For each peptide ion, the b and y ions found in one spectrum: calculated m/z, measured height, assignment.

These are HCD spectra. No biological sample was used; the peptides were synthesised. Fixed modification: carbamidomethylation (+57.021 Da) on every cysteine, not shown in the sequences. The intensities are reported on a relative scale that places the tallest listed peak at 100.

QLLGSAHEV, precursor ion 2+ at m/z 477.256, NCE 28
<pre>
1. 118.0863   69 "y1"
2. 242.1499   18 "b2"
3. 247.1288   9 "y2"
4. 355.2340   6 "b3"
5. 356.6848   24 "y7²⁺"
6. 384.1878   22 "y3"
7. 418.7167   15 "b8²⁺"
8. 455.2249   11 "y4"
9. 542.2569   19 "y5"
10. 599.2784   100 "y6"
11. 707.3835   6 "b7"
12. 712.3624   80 "y7"
13. 825.4465   7 "y8"
14. 836.4261   6 "b8"
</pre>

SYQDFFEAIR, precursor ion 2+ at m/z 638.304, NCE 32
<pre>
1. 175.1190   33 "y1"
2. 251.1026   33 "b2"
3. 288.2030   10 "y2"
4. 359.2401   31 "y3"
5. 379.1612   6 "b3"
6. 488.2827   36 "y4"
7. 494.1881   5 "b4"
8. 635.3511   60 "y5"
9. 782.4196   61 "y6"
10. 897.4465   100 "y7"
11. 1025.5051   82 "y8"
</pre>

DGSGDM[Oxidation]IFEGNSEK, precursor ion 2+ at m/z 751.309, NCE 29
<pre>
1. 147.1128   11 "y1"
2. 173.0557   8 "b2"
3. 260.0877   12 "b3"
4. 276.1554   6 "y2"
5. 317.1092   3 "b4"
6. 363.1874   14 "y3"
7. 432.1361   7 "b5"
8. 477.2303   6 "y4"
9. 534.2518   43 "y5"
10. 535.7448   4 "y9²⁺"
11. 579.1715   10 "b6"
12. 621.7690   2 "y11²⁺"
13. 663.2944   41 "y6"
14. 665.2850   4 "y12²⁺"
15. 692.2556   8 "b7"
16. 693.7957   1 "y13²⁺"
17. 810.3629   100 "y7"
18. 923.4469   38 "y8"
19. 968.3666   3 "b9"
20. 1070.4823   13 "y9"
21. 1185.5093   6 "y10"
22. 1242.5306   9 "y11"
</pre>

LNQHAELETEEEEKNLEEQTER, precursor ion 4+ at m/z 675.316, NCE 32
<pre>
1. 175.1190   27 "y1"
2. 228.1343   16 "b2"
3. 267.1375   2 "y4²⁺"
4. 304.1616   14 "y2"
5. 347.1694   10 "b6²⁺"
6. 356.1928   4 "b3"
7. 403.7114   6 "b7²⁺"
8. 405.2092   44 "y3"
9. 452.7222   2 "y7²⁺"
10. 468.2327   11 "b8²⁺"
11. 493.2518   15 "b4"
12. 509.7436   13 "y8²⁺"
13. 518.7565   15 "b9²⁺"
14. 533.2678   52 "y4"
15. 564.2889   21 "b5"
16. 573.7911   22 "y9²⁺"
17. 583.2778   4 "b10²⁺"
18. 638.3124   28 "y10²⁺"
19. 647.7991   2 "b11²⁺"
20. 662.3104   100 "y5"
21. 669.3114   2 "y16³⁺"
22. 693.3315   82 "b6"
23. 702.8337   28 "y11²⁺"
24. 712.3204   2 "b12²⁺"
25. 767.3550   71 "y12²⁺"
26. 776.8417   2 "b13²⁺"
27. 781.6909   7 "y19³⁺"
28. 791.3530   65 "y6"
29. 806.4155   47 "b7"
30. 824.3771   6 "y20³⁺"
31. 831.8763   39 "y13²⁺"
32. 840.8892   3 "b14²⁺"
33. 862.3914   8 "y21³⁺"
34. 882.4001   63 "y14²⁺"
35. 897.9106   17 "b15²⁺"
36. 904.4371   35 "y7"
37. 935.4581   45 "b8"
38. 946.9214   14 "y15²⁺"
39. 954.4527   7 "b16²⁺"
40. 1003.4634   5 "y16²⁺"
41. 1018.4800   65 "y8"
42. 1018.9740   4 "b17²⁺"
43. 1036.5059   9 "b9"
44. 1067.9847   2 "y17²⁺"
45. 1103.5033   7 "y18²⁺"
46. 1146.5750   14 "y9"
47. 1165.5483   6 "b10"
48. 1172.0327   2 "y19²⁺"
49. 1275.6176   6 "y10"
50. 1294.5909   3 "b11"
51. 1404.6602   3 "y11"
52. 1423.6335   3 "b12"
53. 1552.6761   3 "b13"
</pre>

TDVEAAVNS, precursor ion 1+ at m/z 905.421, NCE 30
<pre>
1. 217.0819   14 "b2"
2. 220.0928   18 "y2"
3. 316.1503   28 "b3"
4. 319.1612   5 "y3"
5. 445.1929   31 "b4"
6. 461.2354   3 "y5"
7. 516.2300   47 "b5"
8. 587.2672   100 "b6"
9. 686.3356   15 "b7"
</pre>

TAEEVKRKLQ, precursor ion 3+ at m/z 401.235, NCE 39
<pre>
1. 147.0764   89 "y1"
2. 173.0921   100 "b2"
3. 260.1605   15 "y2"
4. 302.1347   3 "b3"
5. 336.7294   10 "y5²⁺"
6. 386.2636   30 "y6²⁺"
7. 388.2554   15 "y3"
8. 450.7849   13 "y7²⁺"
9. 515.3062   19 "y8²⁺"
10. 544.3566   35 "y4"
11. 550.8248   17 "y9²⁺"
12. 672.4515   70 "y5"
13. 771.5200   52 "y6"
14. 900.5625   32 "y7"
15. 1029.6051   3 "y8"
</pre>

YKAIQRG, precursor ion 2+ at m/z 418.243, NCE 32
<pre>
1. 232.1404   2 "y2"
2. 292.1656   4 "b2"
3. 336.7112   11 "y6²⁺"
4. 360.1990   7 "y3"
5. 363.2027   3 "b3"
6. 473.2831   18 "y4"
7. 544.3202   100 "y5"
8. 672.4152   12 "y6"
</pre>

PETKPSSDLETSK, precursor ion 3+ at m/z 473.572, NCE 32
<pre>
1. 147.1128   34 "y1"
2. 227.1026   35 "b2"
3. 234.1448   31 "y2"
4. 277.1526   5 "b5²⁺"
5. 320.6687   4 "b6²⁺"
6. 328.1503   15 "b3"
7. 335.1925   32 "y3"
8. 346.6767   3 "y6²⁺"
9. 364.1847   3 "b7²⁺"
10. 421.6982   23 "b8²⁺"
11. 456.2453   12 "b4"
12. 464.2351   37 "y4"
13. 478.2402   12 "b9²⁺"
14. 482.2351   32 "y9²⁺"
15. 542.7615   13 "b10²⁺"
16. 546.2826   19 "y10²⁺"
17. 577.3192   28 "y5"
18. 593.2853   6 "b11²⁺"
19. 596.8064   14 "y11²⁺"
20. 636.8013   2 "b12²⁺"
21. 640.3301   2 "b6"
22. 661.3277   26 "y12²⁺"
23. 692.3461   18 "y6"
24. 779.3781   22 "y7"
25. 842.3890   10 "b8"
26. 866.4102   22 "y8"
27. 955.4731   5 "b9"
28. 963.4630   100 "y9"
29. 1084.5157   5 "b10"
30. 1091.5579   2 "y10"
</pre>

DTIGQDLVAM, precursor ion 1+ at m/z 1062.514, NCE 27
<pre>
1. 330.1660   21 "b3"
2. 387.1874   24 "b4"
3. 515.2460   33 "b5"
4. 630.2729   90 "b6"
5. 743.3570   100 "b7"
6. 842.4254   66 "b8"
7. 913.4625   20 "b9"
</pre>

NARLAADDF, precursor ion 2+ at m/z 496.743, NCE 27
<pre>
1. 166.0863   59 "y1"
2. 186.0873   3 "b2"
3. 263.6584   1 "b5²⁺"
4. 281.1132   28 "y2"
5. 299.1770   2 "b6²⁺"
6. 342.1884   7 "b3"
7. 356.6905   4 "b7²⁺"
8. 396.1401   3 "y3"
9. 414.2039   8 "b8²⁺"
10. 455.2725   6 "b4"
11. 467.1772   3 "y4"
12. 526.3096   27 "b5"
13. 597.3467   26 "b6"
14. 651.2985   1 "y6"
15. 712.3737   47 "b7"
16. 807.3995   7 "y7"
17. 827.4006   100 "b8"
18. 878.4366   2 "y8"
</pre>

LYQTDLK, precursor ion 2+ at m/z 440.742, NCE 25
<pre>
1. 147.1128   7 "y1"
2. 260.1969   28 "y2"
3. 277.1547   24 "b2"
4. 302.6687   2 "y5²⁺"
5. 375.2238   4 "y3"
6. 384.2003   8 "y6²⁺"
7. 405.2133   5 "b3"
8. 476.2715   21 "y4"
9. 604.3301   100 "y5"
10. 621.2878   3 "b5"
11. 767.3934   63 "y6"
</pre>